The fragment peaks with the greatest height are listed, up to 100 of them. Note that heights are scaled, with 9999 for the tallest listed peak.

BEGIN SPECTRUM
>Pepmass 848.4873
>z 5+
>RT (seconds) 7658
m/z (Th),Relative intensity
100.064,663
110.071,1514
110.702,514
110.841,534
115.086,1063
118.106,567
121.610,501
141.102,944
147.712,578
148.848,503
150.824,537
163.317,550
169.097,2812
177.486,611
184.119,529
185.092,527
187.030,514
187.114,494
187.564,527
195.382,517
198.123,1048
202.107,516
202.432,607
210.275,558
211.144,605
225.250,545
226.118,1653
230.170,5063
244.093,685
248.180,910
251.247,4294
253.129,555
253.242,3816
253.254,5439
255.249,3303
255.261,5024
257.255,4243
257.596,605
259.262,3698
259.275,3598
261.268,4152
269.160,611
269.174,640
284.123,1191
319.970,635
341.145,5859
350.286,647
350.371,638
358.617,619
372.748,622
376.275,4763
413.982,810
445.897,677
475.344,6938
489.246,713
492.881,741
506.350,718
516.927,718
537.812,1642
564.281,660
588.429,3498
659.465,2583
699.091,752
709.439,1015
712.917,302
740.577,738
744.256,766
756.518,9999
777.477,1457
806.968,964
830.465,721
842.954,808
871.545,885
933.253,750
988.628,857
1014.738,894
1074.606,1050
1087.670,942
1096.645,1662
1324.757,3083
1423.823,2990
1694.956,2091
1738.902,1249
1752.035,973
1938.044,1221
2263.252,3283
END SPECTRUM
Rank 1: [TMT6plex]-GSDIK[TMT6plex]DLHVC[Carbamidomethyl]EPPK[TMT6plex]PQPLQTTLPQDPAIVK[TMT6plex] (highly likely, 90%)
Modifications: a TMT 6/10/11-plex tag on the N-terminus, a TMT 6/10/11-plex tag on K5, carbamidomethylation on C10, a TMT 6/10/11-plex tag on K14 and a TMT 6/10/11-plex tag on K30
Molecular formula: C179[13C]16H321N43[15N]4O54S
Theoretical neutral mass: 4237.3956 Da
Matched intensity: 39%
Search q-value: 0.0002
Protein: Protein LSM14 (MGAL_10B056198, A0A8B6BXL3)
Position in protein: 69-98
Order not shown by the fragments: G1-D3, I4-D6, L7-H8, C10-Q16, P17-L22, P23-Q24
Peak assignments: immonium H (110.071), whole tag (230.170), DPA internal (284.123), PQD internal (341.145), y1 (376.275), y2 (475.344), b3 (489.246), b6 2+ (537.812), y3 (588.429), y4 (659.465), y5 (756.518), PPK[TMT6plex]PQ internal (777.477), b16 3+ (830.465), y6 (871.545), b6 (1074.606), y8 (1096.645), b8 (1324.757), b9 (1423.823)

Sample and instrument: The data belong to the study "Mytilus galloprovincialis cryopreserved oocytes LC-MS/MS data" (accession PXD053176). Species: Mytilus galloprovincialis. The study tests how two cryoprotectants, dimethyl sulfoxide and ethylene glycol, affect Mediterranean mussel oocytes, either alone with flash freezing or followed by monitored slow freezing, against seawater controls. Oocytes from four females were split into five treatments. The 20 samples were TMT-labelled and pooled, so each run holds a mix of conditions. Sample conditions: material: oocytes; multiplexed conditions: seawater control, DMSO 1.5 M, ethylene glycol 1.5 M, each cryoprotectant with flash freezing or monitored slow freezing; fraction: 6. Proteins were proteolysed with trypsin. The mass spectrometer was LTQ Orbitrap Elite.